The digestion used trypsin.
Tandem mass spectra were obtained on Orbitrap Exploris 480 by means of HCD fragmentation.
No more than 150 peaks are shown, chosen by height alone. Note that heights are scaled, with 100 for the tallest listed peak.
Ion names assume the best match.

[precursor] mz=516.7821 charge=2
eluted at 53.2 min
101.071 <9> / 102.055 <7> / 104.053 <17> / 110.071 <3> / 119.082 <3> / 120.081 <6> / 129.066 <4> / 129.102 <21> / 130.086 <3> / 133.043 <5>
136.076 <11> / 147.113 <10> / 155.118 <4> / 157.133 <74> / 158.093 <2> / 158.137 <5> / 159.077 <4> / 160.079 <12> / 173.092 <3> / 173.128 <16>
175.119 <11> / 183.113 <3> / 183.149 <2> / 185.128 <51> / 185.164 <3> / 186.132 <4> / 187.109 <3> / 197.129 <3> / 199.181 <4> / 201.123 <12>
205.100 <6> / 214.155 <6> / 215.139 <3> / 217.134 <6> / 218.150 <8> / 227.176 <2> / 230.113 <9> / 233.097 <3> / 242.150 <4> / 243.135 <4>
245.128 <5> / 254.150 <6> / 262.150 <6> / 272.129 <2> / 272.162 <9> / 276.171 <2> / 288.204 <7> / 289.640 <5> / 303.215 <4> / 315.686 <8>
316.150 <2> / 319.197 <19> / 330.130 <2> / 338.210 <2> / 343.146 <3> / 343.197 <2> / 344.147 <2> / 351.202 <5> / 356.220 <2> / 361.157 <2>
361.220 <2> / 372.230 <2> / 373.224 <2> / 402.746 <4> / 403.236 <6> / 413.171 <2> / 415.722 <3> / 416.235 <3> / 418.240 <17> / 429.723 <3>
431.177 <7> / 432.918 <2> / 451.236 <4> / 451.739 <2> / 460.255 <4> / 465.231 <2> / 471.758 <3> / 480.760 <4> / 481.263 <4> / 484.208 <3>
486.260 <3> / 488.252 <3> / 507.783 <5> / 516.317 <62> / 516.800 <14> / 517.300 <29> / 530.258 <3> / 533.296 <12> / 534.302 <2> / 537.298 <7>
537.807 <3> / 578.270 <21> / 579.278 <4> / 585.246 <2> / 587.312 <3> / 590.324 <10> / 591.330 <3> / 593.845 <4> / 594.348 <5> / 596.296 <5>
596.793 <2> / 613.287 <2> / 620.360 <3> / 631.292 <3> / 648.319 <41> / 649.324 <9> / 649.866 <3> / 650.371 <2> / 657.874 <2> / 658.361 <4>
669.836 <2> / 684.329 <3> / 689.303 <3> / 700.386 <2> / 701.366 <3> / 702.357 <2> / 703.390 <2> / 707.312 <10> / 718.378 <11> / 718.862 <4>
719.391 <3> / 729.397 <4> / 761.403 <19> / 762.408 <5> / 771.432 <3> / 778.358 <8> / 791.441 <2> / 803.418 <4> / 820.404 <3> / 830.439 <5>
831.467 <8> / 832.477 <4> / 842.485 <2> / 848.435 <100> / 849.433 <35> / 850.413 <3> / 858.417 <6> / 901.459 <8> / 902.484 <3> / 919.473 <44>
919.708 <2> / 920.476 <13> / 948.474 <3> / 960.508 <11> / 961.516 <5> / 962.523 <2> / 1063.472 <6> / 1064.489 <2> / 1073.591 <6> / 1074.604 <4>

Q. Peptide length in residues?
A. Residue count: 10.

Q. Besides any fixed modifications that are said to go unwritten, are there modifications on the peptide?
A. Nope.

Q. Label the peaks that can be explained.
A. y1 +K 147.113; y2 +A 218.150; y3 +T 319.197; y5 +DV 533.296; y6 +D 648.319; y7 +L 761.403; y8 +S 848.435; y9 +A 919.473; b2 +LA 185.128; b3 +S 272.162; y1-H2O 129.102; y1-NH3 130.086; y2-NH3 201.123; y6-NH3 631.292; y6-NH3^2 316.150; y9-H2O 901.459; y9-H2O^2 451.236; b3-H2O 254.150; a2 157.133; int AS 159.077; int TA 173.092; int DDV 330.130; int LDD 344.147; int SLDD 431.177; a2 M+1 158.137; b2 M+1 186.132; y9-H2O^2 M+1 451.739; y5 M+1 534.302; y6 M+1 649.324; y7 M+1 762.408; y8 M+1 849.433; y9 M+1 920.476

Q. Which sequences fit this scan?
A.
- LASLDDVTAK - very high
Likely interfering peptide: MTQIIELQGTEKR [z=3] - y1 175.119; b2 233.097; y2 303.215; y5 590.324; y7 831.467; y8 960.508; y9 1073.591